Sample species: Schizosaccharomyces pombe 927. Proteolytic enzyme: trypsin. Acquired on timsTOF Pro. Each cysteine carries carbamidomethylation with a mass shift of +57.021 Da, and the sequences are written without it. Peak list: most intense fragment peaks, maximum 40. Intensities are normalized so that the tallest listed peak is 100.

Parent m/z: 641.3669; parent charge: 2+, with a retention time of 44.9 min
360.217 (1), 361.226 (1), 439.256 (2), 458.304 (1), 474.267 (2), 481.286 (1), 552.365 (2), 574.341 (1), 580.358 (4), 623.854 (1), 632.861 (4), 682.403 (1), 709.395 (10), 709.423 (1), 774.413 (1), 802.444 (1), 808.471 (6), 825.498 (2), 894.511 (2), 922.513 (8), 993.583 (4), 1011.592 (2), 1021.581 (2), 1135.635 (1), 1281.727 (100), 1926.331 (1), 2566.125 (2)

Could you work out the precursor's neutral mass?
A neutral mass of 1280.719 Da follows from (m/z − 1.00728) × 2.

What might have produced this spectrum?
NRPLVEVNVGGK - 99%

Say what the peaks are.
360.217 -> y4, 439.256 -> int. PLVE, 474.267 -> y5, 481.286 -> b4, 552.365 -> a5, 580.358 -> b5, 632.861 -> p-17^2, 709.395 -> b6, 808.471 -> b7, 922.513 -> b8, 993.583 -> y10-18, 1011.592 -> y10, 1021.581 -> b9, 1135.635 -> b11, 1281.727 -> p